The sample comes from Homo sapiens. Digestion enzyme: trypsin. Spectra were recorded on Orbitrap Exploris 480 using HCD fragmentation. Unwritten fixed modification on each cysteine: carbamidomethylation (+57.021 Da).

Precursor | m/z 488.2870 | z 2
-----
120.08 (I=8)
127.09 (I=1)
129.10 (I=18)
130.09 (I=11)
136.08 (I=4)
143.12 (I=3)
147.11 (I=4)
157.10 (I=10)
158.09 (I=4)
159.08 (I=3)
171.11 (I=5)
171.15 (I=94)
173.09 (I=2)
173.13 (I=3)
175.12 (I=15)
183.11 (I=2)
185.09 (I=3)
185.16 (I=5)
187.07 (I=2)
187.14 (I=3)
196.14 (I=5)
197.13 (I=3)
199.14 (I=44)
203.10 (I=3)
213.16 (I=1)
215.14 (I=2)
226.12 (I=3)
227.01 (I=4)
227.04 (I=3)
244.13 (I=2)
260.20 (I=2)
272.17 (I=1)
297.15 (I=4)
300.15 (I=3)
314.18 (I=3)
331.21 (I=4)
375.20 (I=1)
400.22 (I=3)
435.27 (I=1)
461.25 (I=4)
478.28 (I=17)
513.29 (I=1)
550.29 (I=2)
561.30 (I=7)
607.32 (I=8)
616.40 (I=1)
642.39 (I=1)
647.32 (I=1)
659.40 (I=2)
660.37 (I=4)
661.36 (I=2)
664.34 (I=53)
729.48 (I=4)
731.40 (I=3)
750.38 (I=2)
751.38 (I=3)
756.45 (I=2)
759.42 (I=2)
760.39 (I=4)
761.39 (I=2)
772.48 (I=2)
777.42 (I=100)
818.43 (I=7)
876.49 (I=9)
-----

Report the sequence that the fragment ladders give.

The precursor, m/z 488.2870 with charge state 2+, has neutral mass 974.559 Da.

Beginning at water plus a proton (19.018), read the y ions from the C-terminus:
y1 175.12: +156.10 = R
y? 331.21: +156.09 = perhaps R, or G + V (order unknown)
y? 478.28: +147.07 = F
y? 607.32: +129.04 = E
y? 664.34: +57.02 = G
y? 777.42: +113.08 = L/I
y? 876.49: +99.07 = V
From the last y ion to the intact peptide (MH+): 99.08 = V

Result: VVLGEF<156.09>R, incomplete where a mass is shown. Any L could be I.

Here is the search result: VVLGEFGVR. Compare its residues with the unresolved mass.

156.09: GV, 156.090 by calculation
Calculated mass 974.555 Da; observed 974.559 Da.

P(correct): 0.99
Ions assigned: 175.12 (y1) | 331.21 (y3) | 478.28 (y4) | 607.32 (y5) | 664.34 (y6) | 777.42 (y7) | 876.49 (y8) | 199.14 (b2) | 158.09 (y1-NH3) | 314.18 (y3-NH3) | 461.25 (y4-NH3) | 759.42 (y7-H2O) | 760.39 (y7-NH3) | 171.15 (a2) | 129.10 (internal-GV-CO) | 143.12 (internal-LG-CO) | 157.10 (internal-GV) | 159.08 (internal-GE-CO) | 171.11 (internal-LG) | 185.16 (internal-VL-CO) | 187.07 (internal-GE) | 213.16 (internal-VL) | 300.15 (internal-LGE) | 120.08 (imm. F)